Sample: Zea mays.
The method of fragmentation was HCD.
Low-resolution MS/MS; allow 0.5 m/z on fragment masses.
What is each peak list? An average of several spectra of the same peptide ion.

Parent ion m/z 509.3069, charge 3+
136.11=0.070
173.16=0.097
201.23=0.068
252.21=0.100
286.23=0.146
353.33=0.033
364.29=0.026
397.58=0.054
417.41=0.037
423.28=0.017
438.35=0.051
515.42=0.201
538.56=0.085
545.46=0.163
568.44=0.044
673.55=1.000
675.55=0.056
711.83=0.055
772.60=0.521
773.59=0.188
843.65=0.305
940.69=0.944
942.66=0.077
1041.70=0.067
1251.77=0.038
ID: NGLLSTPAVSAVIRK (90%)
Elemental formula: C67H120N20O20
Share of listed intensity explained: 76%
Cleavages seen: 6 of 14
Labelled peaks: y2-NH3 = 286.23 | y4 = 515.42 | y6 = 673.55 | y7 = 772.60 | y7 iso1 = 773.59 | y8 = 843.65 | y9 = 940.69 | y10 = 1041.70